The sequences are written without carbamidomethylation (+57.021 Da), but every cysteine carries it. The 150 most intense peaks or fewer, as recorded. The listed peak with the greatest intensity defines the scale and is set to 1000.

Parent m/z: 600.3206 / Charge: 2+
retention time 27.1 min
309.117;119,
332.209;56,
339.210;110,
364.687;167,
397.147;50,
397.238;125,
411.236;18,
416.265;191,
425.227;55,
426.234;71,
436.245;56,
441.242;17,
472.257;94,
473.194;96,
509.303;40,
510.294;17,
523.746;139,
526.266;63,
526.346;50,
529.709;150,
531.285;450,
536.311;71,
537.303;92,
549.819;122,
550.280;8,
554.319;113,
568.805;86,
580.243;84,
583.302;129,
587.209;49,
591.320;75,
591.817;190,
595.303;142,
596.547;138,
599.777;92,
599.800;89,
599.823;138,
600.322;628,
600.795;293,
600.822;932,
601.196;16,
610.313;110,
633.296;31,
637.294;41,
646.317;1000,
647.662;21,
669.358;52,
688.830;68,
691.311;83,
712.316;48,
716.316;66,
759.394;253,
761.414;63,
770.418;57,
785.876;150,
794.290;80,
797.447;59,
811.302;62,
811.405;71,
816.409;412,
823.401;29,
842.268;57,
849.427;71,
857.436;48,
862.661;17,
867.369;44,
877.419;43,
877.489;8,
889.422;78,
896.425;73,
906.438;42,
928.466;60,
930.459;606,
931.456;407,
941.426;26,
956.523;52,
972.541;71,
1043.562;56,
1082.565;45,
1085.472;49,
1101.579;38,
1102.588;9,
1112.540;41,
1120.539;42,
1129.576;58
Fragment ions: 416.265: y4 | 531.285: y5 +N(deam) | 646.317: y6 +D | 759.394: y7 +I | 816.409: y8 +G | 930.459: y9 +N | 1043.562: y10 +L | 441.242: b5 | 554.319: b6 +I | 669.358: b7 +D | 1082.565: y11-H2O | 536.311: b6-H2O | 537.303: b6-NH3 | 823.401: b9-H2O | 591.320: prec-H2O²⁺ | 591.817: prec-NH3²⁺ | 600.322: prec²⁺ | 600.822: prec²⁺+i | 931.456: y9+i
Top candidate: VGLNGIDN(deam)GAIR (secure, 98%)
PTMs: deamidation on N8
Elemental formula: C50H86N16O18
Mass error: -3.3 ppm
Matched intensity: 54%
Backbone bonds with an ion: 7 of 11
Protein match: Acyl-coenzyme A oxidase (CHLRE_05g232002v5, A0A2K3DRX6)
Protein positions: 276-287
Species: Chlamydomonas reinhardtii
Measured neutral mass: 1198.627 Da
Stretches of unproven order: V1-G2, G9-R12

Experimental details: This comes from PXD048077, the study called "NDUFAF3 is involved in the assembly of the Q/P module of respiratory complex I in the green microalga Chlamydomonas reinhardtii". The sample was sourced from Chlamydomonas reinhardtii. The sample: material: purified mitochondria; extract: immunoprecipitation eluate. Enzymatic digestion was performed using trypsin. Which instrument? Q Exactive.